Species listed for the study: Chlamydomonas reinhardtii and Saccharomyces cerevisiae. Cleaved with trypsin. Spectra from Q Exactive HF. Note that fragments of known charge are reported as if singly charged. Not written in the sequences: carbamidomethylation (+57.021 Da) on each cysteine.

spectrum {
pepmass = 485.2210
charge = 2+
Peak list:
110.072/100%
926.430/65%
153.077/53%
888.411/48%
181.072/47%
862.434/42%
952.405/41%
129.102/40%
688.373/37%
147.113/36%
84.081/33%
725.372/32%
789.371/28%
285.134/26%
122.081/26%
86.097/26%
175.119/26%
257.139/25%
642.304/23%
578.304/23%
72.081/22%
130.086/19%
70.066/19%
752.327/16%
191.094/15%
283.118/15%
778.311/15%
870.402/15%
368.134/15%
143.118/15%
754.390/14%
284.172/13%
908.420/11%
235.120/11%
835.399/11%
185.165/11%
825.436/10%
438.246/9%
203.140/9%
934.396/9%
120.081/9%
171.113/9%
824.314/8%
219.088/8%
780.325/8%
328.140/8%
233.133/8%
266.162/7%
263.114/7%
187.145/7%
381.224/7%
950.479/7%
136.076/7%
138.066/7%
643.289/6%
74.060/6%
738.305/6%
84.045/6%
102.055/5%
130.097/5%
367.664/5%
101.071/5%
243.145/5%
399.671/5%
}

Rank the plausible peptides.
#1 [Carbamyl]-HFGM[Oxidation]GPHK: 90%

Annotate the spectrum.
ion	m/z
y1	147.113
y2	284.172
y3	381.224
y4	438.246
y6	642.304
y7	789.371
b1	181.072
b2	328.140
y1-H2O	129.102
y1-NH3	130.086
y2-H2O	266.162
y6-CH4SO	578.304
y7-CH4SO	725.372
a1	153.077
P immonium	70.066
K-NH3 immonium	84.081
H immonium	110.072
F immonium	120.081

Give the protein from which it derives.
Large ribosomal subunit protein eL18B (RPL18B, P0CX50, Saccharomyces cerevisiae), residues 152 to 159.